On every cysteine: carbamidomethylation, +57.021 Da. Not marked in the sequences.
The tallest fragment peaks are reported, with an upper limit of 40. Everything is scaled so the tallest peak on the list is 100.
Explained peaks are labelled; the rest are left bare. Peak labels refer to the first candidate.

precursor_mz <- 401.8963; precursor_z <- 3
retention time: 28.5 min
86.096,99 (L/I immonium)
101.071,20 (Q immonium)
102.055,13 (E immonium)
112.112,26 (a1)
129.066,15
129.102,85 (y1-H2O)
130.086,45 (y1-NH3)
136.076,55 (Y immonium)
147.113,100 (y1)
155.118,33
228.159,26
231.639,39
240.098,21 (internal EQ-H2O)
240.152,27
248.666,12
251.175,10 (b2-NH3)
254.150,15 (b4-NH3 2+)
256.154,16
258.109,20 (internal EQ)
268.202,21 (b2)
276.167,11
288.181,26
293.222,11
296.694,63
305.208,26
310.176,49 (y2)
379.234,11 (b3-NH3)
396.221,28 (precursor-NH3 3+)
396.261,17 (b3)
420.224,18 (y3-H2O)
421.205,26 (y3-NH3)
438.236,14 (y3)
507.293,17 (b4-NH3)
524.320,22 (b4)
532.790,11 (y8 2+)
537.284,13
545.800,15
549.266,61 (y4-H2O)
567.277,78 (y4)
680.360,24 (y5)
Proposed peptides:
  [+26.0157]-IKQQIEQYK	90%
Modifications: an acetaldehyde adduct on the N-terminus
Matched intensity: 73%
Bonds covered: 8 of 8
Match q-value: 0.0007
Protein: Chromosome condensation protein dpy-27 (dpy-27, P48996)
Protein positions: 892-900
Protein's organism: Caenorhabditis elegans

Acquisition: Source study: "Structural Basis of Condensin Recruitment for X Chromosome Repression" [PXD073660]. The sample was sourced from Caenorhabditis elegans. Peptides were generated by digestion with trypsin. MS used: Orbitrap Ascend.